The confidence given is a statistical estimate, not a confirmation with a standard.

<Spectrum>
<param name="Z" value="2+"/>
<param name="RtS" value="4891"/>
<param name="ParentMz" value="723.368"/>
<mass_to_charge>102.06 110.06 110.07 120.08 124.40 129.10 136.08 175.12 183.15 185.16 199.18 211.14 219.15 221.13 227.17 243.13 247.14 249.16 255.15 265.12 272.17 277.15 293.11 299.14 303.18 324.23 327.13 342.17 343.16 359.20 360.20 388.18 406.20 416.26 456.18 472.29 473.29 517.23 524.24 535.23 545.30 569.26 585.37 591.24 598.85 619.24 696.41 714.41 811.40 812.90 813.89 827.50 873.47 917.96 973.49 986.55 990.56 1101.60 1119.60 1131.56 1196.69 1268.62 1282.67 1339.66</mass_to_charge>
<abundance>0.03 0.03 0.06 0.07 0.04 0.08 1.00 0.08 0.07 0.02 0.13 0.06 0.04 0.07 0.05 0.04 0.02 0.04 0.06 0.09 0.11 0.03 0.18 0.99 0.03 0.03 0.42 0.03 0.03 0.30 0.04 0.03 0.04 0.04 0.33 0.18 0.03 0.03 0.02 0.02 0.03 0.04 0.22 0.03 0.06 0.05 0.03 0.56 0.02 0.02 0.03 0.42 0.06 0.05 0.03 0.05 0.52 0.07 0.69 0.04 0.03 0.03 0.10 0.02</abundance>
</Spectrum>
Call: YYEYIELLSPR 0.99
Formula: C69H100N14O20 | Theoretical neutral mass: 1444.7238 Da | Cleavages seen: 10 of 10 | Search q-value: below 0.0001 | Protein: Transcriptional regulator, MerR family (Pden_2866, A1B606) | Location: 25-35 | Organism: Paracoccus denitrificans | Precursor neutral mass: 1444.721 Da
Marked peaks:
Imm-E 102.06
Imm-Y 136.08
y1 175.12
internal-LL-28 199.18
internal-LL 227.17
internal-IE 243.13
internal-YI-28 249.16
y2-17 255.15
internal-YE-28 265.12
y2 272.17
internal-YI 277.15
internal-YE 293.11
a2 299.14
b2 327.13
y3-17 342.17
y3 359.20
internal-EYI-18 388.18
internal-EYI 406.20
b3 456.18
y4 472.29
internal-YEYI 569.26
y5 585.37
a4 591.24
b4 619.24
y6-18 696.41
y6 714.41
y7 827.50
y8 990.56
y9-18 1101.60
y9 1119.60
y10 1282.67

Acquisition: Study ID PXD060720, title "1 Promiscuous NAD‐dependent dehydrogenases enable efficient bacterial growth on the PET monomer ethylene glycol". organism=Paracoccus denitrificans SD1. Conditions of this sample: material: cells. The protease here was trypsin. Fragment spectra were generated by HCD and measured on Orbitrap Exploris 480.